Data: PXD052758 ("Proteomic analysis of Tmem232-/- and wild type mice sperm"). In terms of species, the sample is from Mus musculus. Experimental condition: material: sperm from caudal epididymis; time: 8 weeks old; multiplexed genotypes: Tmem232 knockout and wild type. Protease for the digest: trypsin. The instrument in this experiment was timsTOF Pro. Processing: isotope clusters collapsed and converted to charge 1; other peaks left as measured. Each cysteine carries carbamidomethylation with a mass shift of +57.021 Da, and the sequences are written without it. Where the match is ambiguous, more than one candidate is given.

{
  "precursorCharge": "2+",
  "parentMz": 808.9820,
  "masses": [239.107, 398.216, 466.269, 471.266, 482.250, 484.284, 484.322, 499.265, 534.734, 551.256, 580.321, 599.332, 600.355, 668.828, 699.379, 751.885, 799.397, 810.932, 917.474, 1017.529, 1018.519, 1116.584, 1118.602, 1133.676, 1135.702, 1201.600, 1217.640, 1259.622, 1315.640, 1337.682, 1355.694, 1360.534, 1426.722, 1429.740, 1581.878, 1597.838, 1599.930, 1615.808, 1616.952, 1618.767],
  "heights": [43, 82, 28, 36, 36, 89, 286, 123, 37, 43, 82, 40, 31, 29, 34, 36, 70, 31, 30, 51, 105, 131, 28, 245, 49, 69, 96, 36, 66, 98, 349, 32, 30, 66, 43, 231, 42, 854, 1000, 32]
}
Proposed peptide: KAQGVPQIAVLVTHR
How sure: 60%
Not ruled out: something else (prob. 40%)
Observed mass: 1615.949 Da
Fragment ions: 466.269 b5-H2O, 484.284 b5, 1133.676 y10, 1616.952 precursor